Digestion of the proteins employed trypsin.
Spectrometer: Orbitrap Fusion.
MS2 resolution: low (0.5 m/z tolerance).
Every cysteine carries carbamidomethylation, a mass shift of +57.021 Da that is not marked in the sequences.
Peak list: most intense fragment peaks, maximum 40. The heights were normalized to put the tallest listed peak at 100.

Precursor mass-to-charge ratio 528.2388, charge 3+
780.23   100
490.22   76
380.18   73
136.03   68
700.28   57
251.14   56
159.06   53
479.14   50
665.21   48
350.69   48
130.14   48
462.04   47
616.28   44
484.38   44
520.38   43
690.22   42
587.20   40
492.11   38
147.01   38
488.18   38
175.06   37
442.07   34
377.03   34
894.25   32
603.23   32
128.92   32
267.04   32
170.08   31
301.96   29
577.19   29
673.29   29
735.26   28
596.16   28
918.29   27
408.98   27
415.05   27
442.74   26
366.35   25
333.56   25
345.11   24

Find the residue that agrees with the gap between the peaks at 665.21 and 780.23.
Measured gap 115.02 versus residue mass 115.03: a match to aspartate (D).

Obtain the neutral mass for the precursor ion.
With 1.00728 as the proton mass, (m/z − 1.00728) × 3 = 1581.695 Da.

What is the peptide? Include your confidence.
LHEFYLDWCDGK
Posterior probability: 99%

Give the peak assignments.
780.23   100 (y6)
490.22   76 (none)
380.18   73 (b3)
136.03   68 (Imm-Y)
700.28   57 (none)
251.14   56 (b2)
159.06   53 (Imm-W)
479.14   50 (y4)
665.21   48 (y5)
350.69   48 (none)
130.14   48 (none)
462.04   47 (none)
616.28   44 (none)
484.38   44 (none)
520.38   43 (none)
690.22   42 (b5 or b10^2+)
587.20   40 (none)
492.11   38 (none)
147.01   38 (y1)
488.18   38 (none)
175.06   37 (none)
442.07   34 (none)
377.03   34 (none)
894.25   32 (none)
603.23   32 (none)
128.92   32 (none)
267.04   32 (none)
170.08   31 (none)
301.96   29 (none)
577.19   29 (none)
673.29   29 (none)
735.26   28 (y11^2+)
596.16   28 (none)
918.29   27 (b7)
408.98   27 (none)
415.05   27 (none)
442.74   26 (none)
366.35   25 (none)
333.56   25 (y5^2+)
345.11   24 (none)